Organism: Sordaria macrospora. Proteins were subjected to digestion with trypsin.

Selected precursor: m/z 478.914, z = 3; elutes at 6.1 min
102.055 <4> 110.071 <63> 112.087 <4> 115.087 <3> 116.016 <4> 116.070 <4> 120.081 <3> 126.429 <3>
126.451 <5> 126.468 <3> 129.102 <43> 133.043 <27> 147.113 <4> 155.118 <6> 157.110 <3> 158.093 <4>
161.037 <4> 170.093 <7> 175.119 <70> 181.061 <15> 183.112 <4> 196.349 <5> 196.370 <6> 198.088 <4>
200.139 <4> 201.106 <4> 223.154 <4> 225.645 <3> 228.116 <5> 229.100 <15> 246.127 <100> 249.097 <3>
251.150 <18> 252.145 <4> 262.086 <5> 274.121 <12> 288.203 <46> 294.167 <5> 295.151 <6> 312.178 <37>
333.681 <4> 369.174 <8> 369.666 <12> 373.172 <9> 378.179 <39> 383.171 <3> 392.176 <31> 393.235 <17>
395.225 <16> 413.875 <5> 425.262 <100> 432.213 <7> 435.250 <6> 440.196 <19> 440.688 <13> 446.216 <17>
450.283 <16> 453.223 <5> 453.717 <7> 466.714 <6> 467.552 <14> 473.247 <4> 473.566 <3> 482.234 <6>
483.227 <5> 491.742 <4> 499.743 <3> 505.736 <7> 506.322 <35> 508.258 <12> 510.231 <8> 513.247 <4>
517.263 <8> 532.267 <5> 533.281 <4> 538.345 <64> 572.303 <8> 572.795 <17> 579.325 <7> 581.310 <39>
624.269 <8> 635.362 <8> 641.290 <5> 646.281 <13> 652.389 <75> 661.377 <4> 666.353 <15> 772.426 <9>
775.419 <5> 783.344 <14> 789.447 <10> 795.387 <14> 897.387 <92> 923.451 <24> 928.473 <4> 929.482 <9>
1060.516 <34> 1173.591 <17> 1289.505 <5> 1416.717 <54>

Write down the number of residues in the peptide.
Peptide length = 11 residues.

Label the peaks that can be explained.
102.055  imm. E
110.071  imm. H
112.087  imm. R-NH3
133.043  a1
157.110  y1-H2O
158.093  y1-NH3
175.119  y1
223.154  IH-CO internal
246.127  a2
251.150  IH internal
274.121  b2
294.167  y2-H2O
295.151  y2-NH3
312.178  y2
373.172  KED internal
383.171  b6-H2O++
392.176  b6++
395.225  y6++
425.262  y3
440.196  b7-H2O++
440.688  b7-NH3++
505.736  b8++
508.258  y8-H2O++
510.231  KEDH internal
513.247  b4-H2O
517.263  y8++
538.345  y4
572.303  y9-H2O++
572.795  y9-NH3++
581.310  y9++
635.362  y5-NH3
646.281  b5
652.389  y5
772.426  y6-NH3
783.344  b6
789.447  y6
897.387  b7

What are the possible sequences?
  C(cam)LKEDHNIIHR 99%

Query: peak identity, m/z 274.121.
That's b2 at m/z 274.121, in other words the first 2 residues (CL), charge 1+.

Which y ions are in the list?
y1, y2, y3, y4, y5, y6, y8 and y9.